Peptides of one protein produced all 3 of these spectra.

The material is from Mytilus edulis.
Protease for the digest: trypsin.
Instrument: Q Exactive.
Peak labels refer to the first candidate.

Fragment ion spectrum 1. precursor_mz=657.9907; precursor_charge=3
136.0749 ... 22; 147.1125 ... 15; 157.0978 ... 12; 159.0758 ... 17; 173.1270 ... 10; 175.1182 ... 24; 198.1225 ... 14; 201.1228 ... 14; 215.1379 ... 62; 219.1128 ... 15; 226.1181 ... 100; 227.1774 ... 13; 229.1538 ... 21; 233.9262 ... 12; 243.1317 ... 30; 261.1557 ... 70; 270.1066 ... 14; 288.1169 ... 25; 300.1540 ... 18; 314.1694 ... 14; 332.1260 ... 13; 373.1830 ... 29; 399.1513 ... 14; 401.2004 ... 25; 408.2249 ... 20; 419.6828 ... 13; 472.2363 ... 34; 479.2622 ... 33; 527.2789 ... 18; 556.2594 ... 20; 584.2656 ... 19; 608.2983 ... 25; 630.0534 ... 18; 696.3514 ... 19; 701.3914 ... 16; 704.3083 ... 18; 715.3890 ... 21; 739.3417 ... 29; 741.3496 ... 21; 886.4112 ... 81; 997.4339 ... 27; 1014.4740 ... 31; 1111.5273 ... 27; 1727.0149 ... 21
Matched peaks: 147.1125 = y1 | 261.1557 = y2 | 408.2249 = y3 | 479.2622 = y4 | 608.2983 = y5 | 739.3417 = y6 | 886.4112 = y7 | 1014.4740 = y8 | 1111.5273 = y9 | 556.2594 = y9^2+ | 243.1317 = b2 | 401.2004 = b4 | 997.4339 = y8-17 | 696.3514 = b7-18 | 215.1379 = a2 | 159.0758 = int. TG | 198.1225 = int. PQ-28 | 219.1128 = int. AF | 226.1181 = int. PQ | 270.1066 = int. ETG-18 | 288.1169 = int. ETG | 300.1540 = int. GEL | 314.1694 = int. ELA | 332.1260 = int. MEA | 704.3083 = int. PQFMEA
Putative IDs:
1. LETGELAFPQFMEAFNK (firm)

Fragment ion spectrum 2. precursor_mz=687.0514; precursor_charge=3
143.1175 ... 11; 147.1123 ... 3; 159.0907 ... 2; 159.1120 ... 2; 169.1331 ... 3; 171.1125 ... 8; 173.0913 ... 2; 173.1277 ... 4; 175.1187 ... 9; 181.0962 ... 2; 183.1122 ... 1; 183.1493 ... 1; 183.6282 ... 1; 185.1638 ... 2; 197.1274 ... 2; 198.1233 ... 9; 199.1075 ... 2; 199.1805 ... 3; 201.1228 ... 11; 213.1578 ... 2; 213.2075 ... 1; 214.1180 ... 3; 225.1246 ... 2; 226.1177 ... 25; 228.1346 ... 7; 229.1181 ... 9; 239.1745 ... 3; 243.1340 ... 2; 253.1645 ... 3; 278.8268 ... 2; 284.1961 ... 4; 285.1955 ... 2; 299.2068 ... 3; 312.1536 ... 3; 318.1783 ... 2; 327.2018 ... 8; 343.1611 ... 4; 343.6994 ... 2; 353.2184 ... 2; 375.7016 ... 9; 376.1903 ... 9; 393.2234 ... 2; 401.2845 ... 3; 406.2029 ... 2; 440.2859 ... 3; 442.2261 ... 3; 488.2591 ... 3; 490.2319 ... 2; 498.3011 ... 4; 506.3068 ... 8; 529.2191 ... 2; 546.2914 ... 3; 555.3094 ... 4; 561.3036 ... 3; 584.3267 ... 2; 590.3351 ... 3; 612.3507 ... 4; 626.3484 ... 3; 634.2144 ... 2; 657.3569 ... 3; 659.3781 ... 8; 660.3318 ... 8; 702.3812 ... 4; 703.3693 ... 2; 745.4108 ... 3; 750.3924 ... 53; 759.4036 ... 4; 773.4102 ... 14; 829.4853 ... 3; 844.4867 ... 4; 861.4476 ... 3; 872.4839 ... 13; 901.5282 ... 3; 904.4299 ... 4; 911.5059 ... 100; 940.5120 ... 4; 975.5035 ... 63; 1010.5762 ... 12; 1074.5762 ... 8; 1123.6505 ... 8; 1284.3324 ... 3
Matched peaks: 175.1187 = y1 | 393.2234 = y3 | 506.3068 = y4 | 750.3924 = y6 | 375.7016 = y6^2+ | 975.5035 = y8 | 488.2591 = y8^2+ | 1074.5762 = y9 | 171.1125 = b2 | 284.1961 = b3 | 546.2914 = b5 | 659.3781 = b6 | 773.4102 = b8 | 872.4839 = b9 | 343.6994 = y6-64^2+ | 911.5059 = y8-64 | 1010.5762 = y9-64 | 143.1175 = a2 | 844.4867 = a9 | 214.1180 = int. GGV | 228.1346 = int. LGG | 327.2018 = int. LGGV | 343.1611 = int. DLGG
Putative IDs:
1. AVIFDLGGVIVPQPM[+15.9949]IAFR (firm)

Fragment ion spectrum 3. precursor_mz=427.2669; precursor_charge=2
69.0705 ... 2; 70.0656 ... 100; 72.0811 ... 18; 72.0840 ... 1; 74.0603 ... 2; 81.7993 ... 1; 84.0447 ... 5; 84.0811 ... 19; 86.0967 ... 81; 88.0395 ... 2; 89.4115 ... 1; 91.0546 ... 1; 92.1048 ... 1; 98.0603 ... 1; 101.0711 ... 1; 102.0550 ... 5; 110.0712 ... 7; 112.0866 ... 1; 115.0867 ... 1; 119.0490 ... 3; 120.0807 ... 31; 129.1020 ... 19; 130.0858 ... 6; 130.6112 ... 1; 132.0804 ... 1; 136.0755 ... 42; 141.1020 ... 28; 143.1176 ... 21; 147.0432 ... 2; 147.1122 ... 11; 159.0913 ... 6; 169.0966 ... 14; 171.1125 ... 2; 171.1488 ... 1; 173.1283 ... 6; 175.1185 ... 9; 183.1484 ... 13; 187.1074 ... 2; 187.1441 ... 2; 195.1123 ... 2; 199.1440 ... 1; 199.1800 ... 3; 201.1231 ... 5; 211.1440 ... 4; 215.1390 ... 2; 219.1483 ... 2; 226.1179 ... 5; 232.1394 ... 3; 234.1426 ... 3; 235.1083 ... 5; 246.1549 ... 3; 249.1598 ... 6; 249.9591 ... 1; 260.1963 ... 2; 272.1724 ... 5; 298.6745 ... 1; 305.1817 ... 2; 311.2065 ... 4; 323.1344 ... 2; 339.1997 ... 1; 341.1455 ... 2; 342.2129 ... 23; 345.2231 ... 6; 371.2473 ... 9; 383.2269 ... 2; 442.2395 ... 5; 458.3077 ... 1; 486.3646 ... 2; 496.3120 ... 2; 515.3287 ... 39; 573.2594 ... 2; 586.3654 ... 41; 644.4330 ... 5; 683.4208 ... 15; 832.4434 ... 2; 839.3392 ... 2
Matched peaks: 175.1185 = y1 | 232.1394 = y2 | 345.2231 = y3 | 458.3077 = y4 | 515.3287 = y5 | 586.3654 = y6 | 683.4208 = y7 | 342.2129 = y7^2+ | 171.1125 = b2 | 339.1997 = b4 | 143.1176 = a2 | 311.2065 = a4 | 141.1020 = int. PA-28 | 169.0966 = int. PA | 183.1484 = int. LP-28 | 211.1440 = int. LP | 226.1179 = int. PAG | 70.0656 = imm. P | 86.0967 = imm. L/I | 112.0866 = imm. R-17
Putative IDs:
1. GLPAGLIGR (firm)

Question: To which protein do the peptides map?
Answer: ACAD10 (MEDL_20494, A0A8S3RDD0).

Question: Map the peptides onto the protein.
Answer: AVIFDLGGVIVPQPMIAFR (40-58), GLPAGLIGR (65-73), LETGELAFPQFMEAFNK (87-103).

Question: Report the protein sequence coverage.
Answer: The covered part amounts to 45 of 555 residues (8%).